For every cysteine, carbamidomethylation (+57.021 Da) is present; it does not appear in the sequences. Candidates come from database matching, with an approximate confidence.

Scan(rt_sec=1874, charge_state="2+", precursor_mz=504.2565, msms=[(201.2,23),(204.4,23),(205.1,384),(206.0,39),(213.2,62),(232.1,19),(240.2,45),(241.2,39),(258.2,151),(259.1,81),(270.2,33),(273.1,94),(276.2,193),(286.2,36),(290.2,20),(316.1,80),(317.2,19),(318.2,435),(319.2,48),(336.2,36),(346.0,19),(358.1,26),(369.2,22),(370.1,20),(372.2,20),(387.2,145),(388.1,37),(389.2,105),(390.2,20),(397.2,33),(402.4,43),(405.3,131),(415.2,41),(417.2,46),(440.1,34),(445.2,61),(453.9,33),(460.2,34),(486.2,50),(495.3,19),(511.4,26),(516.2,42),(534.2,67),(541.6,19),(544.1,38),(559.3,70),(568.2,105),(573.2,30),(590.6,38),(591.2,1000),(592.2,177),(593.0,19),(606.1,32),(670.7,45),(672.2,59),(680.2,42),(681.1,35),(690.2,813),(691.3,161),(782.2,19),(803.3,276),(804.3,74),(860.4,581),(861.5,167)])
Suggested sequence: FGLVGEEEK (99%)
Formula: C45H70N10O16; Cleavages seen: 7 of 8; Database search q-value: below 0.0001; Organism: Bacillus subtilis; Order taken from the database: E8-K9
Explained peaks:
m/z 205.1: b2
m/z 258.2: y2-H2O
m/z 276.2: y2
m/z 318.2: b3
m/z 387.2: y3-H2O
m/z 389.2: a4
m/z 405.3: y3
m/z 417.2: b4
m/z 516.2: y4-H2O
m/z 534.2: y4
m/z 573.2: y5-H2O
m/z 591.2: y5
m/z 592.2: y5 isotope
m/z 672.2: y6-H2O
m/z 690.2: y6
m/z 691.3: y6 isotope
m/z 803.3: y7
m/z 804.3: y7 isotope
m/z 860.4: y8

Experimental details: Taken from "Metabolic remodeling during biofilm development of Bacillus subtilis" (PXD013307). The origin of the sample is Bacillus subtilis subsp. subtilis NCIB 3610 = ATCC 6051 = DSM 10. Conditions of this sample: strain: NCIB 3610; material: pellicle biofilm cells; time: 32 h. The proteins had been digested by trypsin. Fragmentation by HCD. Expect fragment mass errors of up to 0.5 m/z.